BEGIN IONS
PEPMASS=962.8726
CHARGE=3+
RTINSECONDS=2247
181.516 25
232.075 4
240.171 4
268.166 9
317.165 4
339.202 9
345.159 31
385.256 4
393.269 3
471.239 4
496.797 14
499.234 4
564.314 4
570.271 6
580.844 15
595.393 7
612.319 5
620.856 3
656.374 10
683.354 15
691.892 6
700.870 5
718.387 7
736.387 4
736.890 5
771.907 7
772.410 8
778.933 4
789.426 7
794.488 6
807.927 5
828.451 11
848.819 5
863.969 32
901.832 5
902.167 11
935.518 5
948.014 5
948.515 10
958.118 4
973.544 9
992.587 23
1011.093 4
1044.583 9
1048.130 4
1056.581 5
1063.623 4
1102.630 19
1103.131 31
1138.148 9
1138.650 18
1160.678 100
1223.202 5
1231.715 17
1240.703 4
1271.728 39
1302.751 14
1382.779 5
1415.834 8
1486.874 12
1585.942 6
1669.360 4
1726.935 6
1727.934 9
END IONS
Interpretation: LAC(+57.02)PGLAPSPVTHVALAAPAPTGAAPLPLR - 99%
Mods: carbamidomethylation on C3; Theoretical neutral mass: 2885.5950 Da; Precursor error: +0.4 ppm; Cleavages seen: 16 of 29; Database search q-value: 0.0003; From protein: Uncharacterized protein (CHLRE_12g502150v5, A0A2K3D375); Location: 627-656; Taxon: Chlamydomonas reinhardtii; Measured neutral mass: 2885.596 Da; Order taken from the database: L1-C3, P8-H13, P21-T22, G23-A25, P26-L27, P28-R30
Matched peaks: {"y12": 1160.678, "y27 2+": 1271.728, "b18 2+": 863.969, "b3": 345.159, "y23 2+ iso1": 1103.131, "y10": 992.587, "y23 2+": 1102.630, "y24 2+ iso1": 1138.650, "y13": 1231.715, "b7": 683.354, "y12 2+": 580.844, "y14": 1302.751, "y10 2+": 496.797, "y16": 1486.874, "b17 2+": 828.451, "b20 2+ iso1": 948.515, "internal-PGL": 268.166, "internal-PGLA": 339.202, "b18 iso1": 1727.934, "y24 2+": 1138.148, "y15": 1415.834, "y5": 595.393, "b18": 1726.935, "y8": 794.488, "y17": 1585.942, "y26 2+": 1223.202, "b14 2+": 700.870, "b20 2+": 948.014, "b15 2+ iso1": 736.890, "b6": 612.319, "b15 2+": 736.387, "y11": 1063.623, "b5": 499.234, "a5": 471.239, "a3": 317.165, "internal-AC(+57.02)": 232.075, "y3": 385.256}

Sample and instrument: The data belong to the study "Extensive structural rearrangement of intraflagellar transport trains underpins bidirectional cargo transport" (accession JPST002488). Organism: Chlamydomonas reinhardtii. Conditions of this sample: strain: CC-4422 (dhc1b-3, mt+); genotype: dhc1b-3 temperature-sensitive dynein-2 heavy chain mutant; material: cilia; treatment: 34 °C for 10 hours, in situ DSSO cross-linking; medium: Tris-acetate-phosphate (TAP); extract: DSSO cross-linked peptides, size exclusion chromatography fraction; fraction: SEC B2. The sample was digested using trypsin. Tandem mass spectra were obtained on Orbitrap Eclipse.